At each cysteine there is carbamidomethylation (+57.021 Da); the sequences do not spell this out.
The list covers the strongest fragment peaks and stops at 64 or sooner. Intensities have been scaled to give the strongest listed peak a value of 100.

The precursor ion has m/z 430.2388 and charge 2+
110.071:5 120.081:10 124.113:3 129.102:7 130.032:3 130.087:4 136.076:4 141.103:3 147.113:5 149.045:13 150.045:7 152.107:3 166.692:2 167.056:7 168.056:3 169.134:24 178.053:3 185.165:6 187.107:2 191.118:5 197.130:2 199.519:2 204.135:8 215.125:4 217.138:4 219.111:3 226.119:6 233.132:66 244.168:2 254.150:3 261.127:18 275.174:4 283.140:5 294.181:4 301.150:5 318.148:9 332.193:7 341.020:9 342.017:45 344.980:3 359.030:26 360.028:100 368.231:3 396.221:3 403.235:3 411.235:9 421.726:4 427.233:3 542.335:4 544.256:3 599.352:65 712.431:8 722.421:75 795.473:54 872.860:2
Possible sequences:
1. M[Oxidation]IGLPGAGK, probability 0.99
Mods: oxidation on M1; Monoisotopic mass: 858.4633 Da; Matched intensity: 34%; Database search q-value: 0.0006; Cleavage: one end was not made by the enzyme; Residues whose order the peaks leave open: none
Fragment matches:
110.071 5 none
120.081 10 none
124.113 3 none
129.102 7 y1-H2O
130.032 3 none
130.087 4 y1-NH3
136.076 4 none
141.103 3 none
147.113 5 y1
149.045 13 none
150.045 7 none
152.107 3 none
166.692 2 none
167.056 7 none
168.056 3 none
169.134 24 none
178.053 3 none
185.165 6 none
187.107 2 y2-NH3
191.118 5 none
197.130 2 b2-CH4SO
199.519 2 none
204.135 8 y2
215.125 4 y5²⁺
217.138 4 none
219.111 3 none
226.119 6 internal-PGA
233.132 66 a2
244.168 2 none
254.150 3 b3-CH4SO
261.127 18 b2
275.174 4 y3
283.140 5 internal-PGAG
294.181 4 none
301.150 5 none
318.148 9 b3
332.193 7 y4
341.020 9 none
342.017 45 none
344.980 3 none
359.030 26 none
360.028 100 none
368.231 3 none
396.221 3 none
403.235 3 none
411.235 9 none
421.726 4 precursor-NH3²⁺
427.233 3 none
542.335 4 y6
544.256 3 none
599.352 65 y7
712.431 8 y8
722.421 75 none
795.473 54 none
872.860 2 none

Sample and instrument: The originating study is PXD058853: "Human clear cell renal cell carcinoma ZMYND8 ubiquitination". The origin of the sample is Homo sapiens. The study asks how the ubiquitin ligase adaptor SPOP modifies ZMYND8 in clear cell renal cell carcinoma and drives mTOR inhibitor resistance. For this dataset, tagged ZMYND8 was co-expressed with ubiquitin and SPOP in 293T cells and immunopurified (anti-HA or anti-Flag) to map ubiquitination sites. Recorded for this sample: strain: HEK293T; material: cell lysate immunoprecipitate; genotype: overexpression of tagged ZMYND8, ubiquitin and SPOP. The enzyme used for digestion was trypsin. Data were collected on LTQ Orbitrap Elite. Multiply charged fragments may be listed at their singly charged m/z, since the data were charge-deconvoluted.